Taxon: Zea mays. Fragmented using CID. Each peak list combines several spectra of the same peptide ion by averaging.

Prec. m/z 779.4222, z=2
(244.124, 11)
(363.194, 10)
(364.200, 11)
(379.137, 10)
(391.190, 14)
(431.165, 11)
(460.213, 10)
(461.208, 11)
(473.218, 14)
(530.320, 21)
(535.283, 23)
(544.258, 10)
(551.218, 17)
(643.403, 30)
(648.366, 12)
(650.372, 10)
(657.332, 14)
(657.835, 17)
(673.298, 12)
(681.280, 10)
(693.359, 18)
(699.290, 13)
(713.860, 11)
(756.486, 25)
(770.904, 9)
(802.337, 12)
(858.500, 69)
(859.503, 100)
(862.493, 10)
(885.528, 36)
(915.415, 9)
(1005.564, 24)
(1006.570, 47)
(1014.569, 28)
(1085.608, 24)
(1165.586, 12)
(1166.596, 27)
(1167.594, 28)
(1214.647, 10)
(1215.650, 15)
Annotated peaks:
| m/z | ion |
|---|---|
| 431.165 | internal TEEA |
| 473.218 | b4 |
| 530.320 | y4 |
| 544.258 | b5 |
| 643.403 | y5 |
| 673.298 | b6 |
| 713.860 | y12-H2O 2+ |
| 756.486 | y6 |
| 770.904 | precursor-NH3 2+ |
| 802.337 | b7 |
| 885.528 | y7 |
| 915.415 | b8 |
| 1014.569 | y8 |
| 1085.608 | y9 |
| 1214.647 | y10 |
| 1215.650 | y10 13C |
Assignment: LTEEAEEILELLR
Confidence: 99%
Formula: C68H116N16O25 | Stretches of unproven order: L1-E3, E10-R13